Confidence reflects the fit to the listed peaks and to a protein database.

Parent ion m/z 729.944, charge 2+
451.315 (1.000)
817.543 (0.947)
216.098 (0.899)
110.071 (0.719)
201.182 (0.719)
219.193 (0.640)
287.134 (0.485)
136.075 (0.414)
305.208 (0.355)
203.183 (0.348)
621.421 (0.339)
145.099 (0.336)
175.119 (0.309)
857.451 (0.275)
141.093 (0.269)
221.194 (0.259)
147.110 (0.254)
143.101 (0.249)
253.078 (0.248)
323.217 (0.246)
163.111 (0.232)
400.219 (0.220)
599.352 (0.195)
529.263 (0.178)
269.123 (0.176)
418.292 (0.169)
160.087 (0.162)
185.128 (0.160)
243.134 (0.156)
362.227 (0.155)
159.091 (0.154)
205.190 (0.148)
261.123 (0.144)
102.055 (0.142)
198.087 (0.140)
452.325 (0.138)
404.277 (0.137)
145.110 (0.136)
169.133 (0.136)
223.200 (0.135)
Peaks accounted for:
ion	m/z
y1 +K[+304.2054]	451.315
y3 +GI	621.421
y5 +PV	817.543
b2 +NT	216.098
b3 +A	287.134
b4 +L	400.219
b5 +E	529.263
b2-H2O	198.087
b3-H2O	269.123
immonium E	102.055
Best hit: NTALELPVGIK[+304.2054] (99%)
PTMs: an iTRAQ 8-plex tag on K11
Explained intensity: 36%
Source protein: Ubiquitin carboxyl-terminal hydrolase (C7M84_015067, A0A3R7Q2K8)
Position in protein: 99-109
Precursor neutral mass: 1457.873 Da

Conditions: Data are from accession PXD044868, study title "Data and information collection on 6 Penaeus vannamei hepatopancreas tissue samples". Organism(s): Penaeus vannamei. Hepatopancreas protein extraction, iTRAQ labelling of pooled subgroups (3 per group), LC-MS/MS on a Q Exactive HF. Recorded for this sample: material: hepatopancreas; treatment: white spot syndrome virus infection; time: 12 h post infection. The enzyme used for digestion was trypsin. Instrument of acquisition: Q Exactive HF.